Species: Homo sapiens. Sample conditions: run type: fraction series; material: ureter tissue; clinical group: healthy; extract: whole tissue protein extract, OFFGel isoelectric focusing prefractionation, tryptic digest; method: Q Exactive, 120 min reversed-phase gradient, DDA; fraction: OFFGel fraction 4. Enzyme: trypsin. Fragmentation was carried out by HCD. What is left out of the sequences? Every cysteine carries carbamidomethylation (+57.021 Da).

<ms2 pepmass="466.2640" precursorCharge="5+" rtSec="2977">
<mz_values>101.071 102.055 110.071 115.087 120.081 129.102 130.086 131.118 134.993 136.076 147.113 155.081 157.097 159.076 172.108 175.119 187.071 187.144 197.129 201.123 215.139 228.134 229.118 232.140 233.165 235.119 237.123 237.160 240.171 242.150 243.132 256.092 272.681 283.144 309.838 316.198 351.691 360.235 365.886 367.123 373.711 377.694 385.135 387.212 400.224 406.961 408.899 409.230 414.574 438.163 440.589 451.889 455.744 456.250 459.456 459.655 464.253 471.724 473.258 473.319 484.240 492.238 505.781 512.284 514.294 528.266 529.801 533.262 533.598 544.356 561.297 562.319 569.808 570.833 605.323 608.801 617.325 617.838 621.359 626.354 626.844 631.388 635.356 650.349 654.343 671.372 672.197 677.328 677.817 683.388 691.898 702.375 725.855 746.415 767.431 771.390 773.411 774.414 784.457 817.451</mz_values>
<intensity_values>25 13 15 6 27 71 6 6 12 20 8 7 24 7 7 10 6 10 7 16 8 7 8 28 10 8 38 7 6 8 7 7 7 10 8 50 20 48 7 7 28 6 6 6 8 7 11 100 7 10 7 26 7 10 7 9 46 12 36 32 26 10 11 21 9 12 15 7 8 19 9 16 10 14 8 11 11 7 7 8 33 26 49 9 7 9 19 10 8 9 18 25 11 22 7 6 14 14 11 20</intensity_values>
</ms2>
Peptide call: KKLEGDLKDLELQADSAIKGR [secure]
Modified residues: none | Formula: C100H175N29O34 | Calculated monoisotopic mass: 2326.2856 Da | Share of listed intensity explained: 57% | Backbone bonds with an ion: 15 of 20 | Precursor neutral mass: 2326.284 Da | Order not shown by the fragments: L3-D6, K8-D9
Peaks accounted for:
immonium Q	101.071
immonium E	102.055
b2 2+	129.102
int. SA	159.076
y3-NH3 2+	172.108
y1	175.119
int. EG	187.071
int. DL-CO	201.123
int. LE-CO	215.139
int. DL	229.118
y2	232.140
y4 2+	237.160
b2-NH3	240.171
int. LQ	242.150
int. LE	243.132
y5 2+	272.681
y6 2+	316.198
y3	360.235
y7 2+	373.711
y8-H2O 2+	400.224
y8 2+	409.230
y9-H2O 2+	464.253
y9 2+	473.258
y4	473.319
b9-NH3 2+	505.781
b9 2+	514.294
y10 2+	529.801
y5	544.356
b10-NH3 2+	562.319
b10 2+	570.833
b11-H2O 2+	626.354
b11-NH3 2+	626.844
y6	631.388
b11 2+	635.356
b6-NH3	654.343
b6	671.372
b12-NH3 2+	683.388
b12 2+	691.898
y7	746.415
b7-NH3	767.431
b7	784.457
y8	817.451